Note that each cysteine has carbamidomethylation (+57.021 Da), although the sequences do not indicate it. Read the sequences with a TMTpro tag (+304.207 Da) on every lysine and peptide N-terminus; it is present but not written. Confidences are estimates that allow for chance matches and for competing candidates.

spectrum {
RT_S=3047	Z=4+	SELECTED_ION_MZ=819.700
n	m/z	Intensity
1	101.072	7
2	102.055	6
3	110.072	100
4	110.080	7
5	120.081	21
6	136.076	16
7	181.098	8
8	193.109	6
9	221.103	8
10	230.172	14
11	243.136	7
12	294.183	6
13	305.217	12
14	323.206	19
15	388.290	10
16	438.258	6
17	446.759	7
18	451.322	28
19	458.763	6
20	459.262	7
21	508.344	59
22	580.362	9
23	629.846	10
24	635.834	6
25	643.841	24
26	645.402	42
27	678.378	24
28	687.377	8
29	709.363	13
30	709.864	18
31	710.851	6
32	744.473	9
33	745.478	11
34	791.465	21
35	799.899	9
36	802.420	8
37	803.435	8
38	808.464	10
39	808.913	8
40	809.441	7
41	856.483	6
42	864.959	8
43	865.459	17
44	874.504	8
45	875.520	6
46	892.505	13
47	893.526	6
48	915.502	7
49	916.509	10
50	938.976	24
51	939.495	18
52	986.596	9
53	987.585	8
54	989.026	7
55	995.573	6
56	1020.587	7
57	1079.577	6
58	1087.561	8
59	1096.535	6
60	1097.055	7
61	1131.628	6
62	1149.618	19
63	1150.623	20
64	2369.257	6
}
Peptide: ATSNLTQEHMPTLFVESVLEVHGK
Chance of being right: 0.99
Next best: none close
Modified residues: only the fixed ones
Molecular formula: C133[13C]14H237N33[15N]4O44S
Theoretical neutral mass: 3274.7517 Da
Intensity explained: 65%
Bond coverage: 13 of 23
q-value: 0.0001
Taxon: Mus musculus
Measured neutral mass: 3274.771 Da
Stretches of unproven order: A1-N4, P11-L13, F14-V18, L19-E20
Identified fragments: {"110.072": "immonium H", "508.344": "y(2)", "645.402": "y(3)", "451.322": "y(1)", "678.378": "b(4)", "643.841": "b(9) 2+", "791.465": "b(5)", "120.081": "immonium F", "1150.623": "b(8) isotope", "323.206": "y(3) 2+", "1149.618": "b(8)", "709.864": "b(10) 2+ isotope", "865.459": "b(13) 2+ isotope", "709.363": "b(10) 2+", "892.505": "b(6)", "305.217": "tag ion", "986.596": "y(6)", "744.473": "y(4)", "799.899": "b(12)-NH3 2+", "864.959": "b(13) 2+", "1087.561": "b(17)-NH3 2+", "687.377": "int PTLFVE", "874.504": "b(6)-H2O", "459.262": "int PTLF", "1020.587": "b(7)", "101.072": "immonium Q", "243.136": "int LE", "995.573": "y(15) 2+", "102.055": "immonium E", "856.483": "y(5)-NH3"}

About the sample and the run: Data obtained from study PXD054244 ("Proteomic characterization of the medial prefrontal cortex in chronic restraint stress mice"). In terms of species, the sample is from Mus musculus. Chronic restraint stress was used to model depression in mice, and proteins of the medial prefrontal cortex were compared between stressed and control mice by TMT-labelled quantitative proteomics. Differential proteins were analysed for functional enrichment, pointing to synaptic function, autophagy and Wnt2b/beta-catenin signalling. Sample conditions: material: medial prefrontal cortex. The protease used was trypsin. Measured on Orbitrap Fusion Lumos.